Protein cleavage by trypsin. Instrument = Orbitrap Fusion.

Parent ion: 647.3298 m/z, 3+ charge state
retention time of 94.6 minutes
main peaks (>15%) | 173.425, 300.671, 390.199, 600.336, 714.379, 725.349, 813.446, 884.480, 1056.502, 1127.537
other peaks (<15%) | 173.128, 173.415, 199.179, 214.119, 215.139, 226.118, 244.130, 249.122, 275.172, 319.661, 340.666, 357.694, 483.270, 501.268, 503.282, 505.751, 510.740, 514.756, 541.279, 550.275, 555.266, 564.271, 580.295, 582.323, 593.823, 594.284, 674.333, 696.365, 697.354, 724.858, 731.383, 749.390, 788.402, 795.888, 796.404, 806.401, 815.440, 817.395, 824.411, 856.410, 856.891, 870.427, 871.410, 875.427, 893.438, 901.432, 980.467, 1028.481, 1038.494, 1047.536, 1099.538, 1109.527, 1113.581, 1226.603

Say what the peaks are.
m/z 275.17: y3 +GAK
m/z 390.20: y4 +N[Deamidated]
m/z 503.28: y5 +L
m/z 600.34: y6 +P
m/z 300.67: y6^2
m/z 714.38: y7 +N
m/z 357.69: y7^2
m/z 813.45: y8 +V
m/z 884.48: y9 +A
m/z 244.13: b2 +DK
m/z 501.27: b5 +TGV
m/z 749.39: b7 +FT
m/z 806.40: b8 +G
m/z 893.44: b9 +S
m/z 1056.50: b10 +Y
m/z 1127.54: b11 +A
m/z 564.27: b11^2
m/z 1226.60: b12 +V
m/z 697.35: y7-NH3
m/z 226.12: b2-H2O
m/z 788.40: b8-H2O
m/z 875.43: b9-H2O
m/z 1038.49: b10-H2O
m/z 1109.53: b11-H2O
m/z 555.27: b11-H2O^2
m/z 824.41: b16-H2O^2
m/z 1099.54: a11
m/z 214.12: VN internal
m/z 249.12: FT internal

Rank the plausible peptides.
DKTGVFTGSYAVNPLN[Deamidated]GAK (confident)

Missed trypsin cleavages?
1, on the C-terminal side of K2.

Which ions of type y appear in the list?
y3, y4, y5, y6, y7, y8 and y9.

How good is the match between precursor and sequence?
The deviation from the calculated m/z of 647.3302 is -0.6 ppm.